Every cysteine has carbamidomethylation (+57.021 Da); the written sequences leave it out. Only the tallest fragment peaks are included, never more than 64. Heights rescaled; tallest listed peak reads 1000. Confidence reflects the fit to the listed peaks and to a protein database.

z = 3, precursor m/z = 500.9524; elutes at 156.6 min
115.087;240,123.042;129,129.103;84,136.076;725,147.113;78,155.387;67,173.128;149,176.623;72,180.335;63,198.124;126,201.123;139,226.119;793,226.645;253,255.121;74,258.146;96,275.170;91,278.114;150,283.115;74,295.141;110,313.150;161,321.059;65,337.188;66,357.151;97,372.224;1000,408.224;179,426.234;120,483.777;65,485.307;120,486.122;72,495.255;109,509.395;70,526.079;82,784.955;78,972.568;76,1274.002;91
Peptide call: LSPQSIYNLLPQK
Match probability: 0.99
Next best: none found
Mods: none
Mass error: +0.4 ppm
Bonds covered: 6 of 12
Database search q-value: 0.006
Neutral mass: 1499.835 Da
Order taken from the database: L1-S2, P3-Q4, S5-L9
Fragment assignments: y3 (372.224) | internal-PQ (226.119) | imm. Y (136.076) | b4-18 (408.224) | internal-SPQ (313.150) | internal-YN (278.114) | a2 (173.128) | b2 (201.123) | internal-PQ-28 (198.124) | b4 (426.234) | y4 (485.307) | internal-SPQ-18 (295.141) | b5-18 (495.255) | y2-17 (258.146) | y2 (275.170) | y1-18 (129.103) | y1 (147.113)

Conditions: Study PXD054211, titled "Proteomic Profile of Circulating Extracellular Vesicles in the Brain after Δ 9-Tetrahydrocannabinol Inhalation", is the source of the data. The sample material stems from Rattus norvegicus. The study asks whether inhaled delta-9-tetrahydrocannabinol (THC) changes the protein cargo of extracellular vesicles circulating in rat cerebrospinal fluid. Male and female rats received acute (single 1 h session) or chronic (14 days) aerosolized THC or vehicle; CSF from 3 rats of the same sex and treatment was pooled per sample and EVs were analysed by label-free proteomics. Recorded for this sample: strain: Wistar; material: cerebrospinal fluid extracellular vesicles; extract: size-exclusion EV isolation, RIPA lysis, tryptic digest. Protease for the digest: trypsin. The instrument used was Q Exactive HF-X.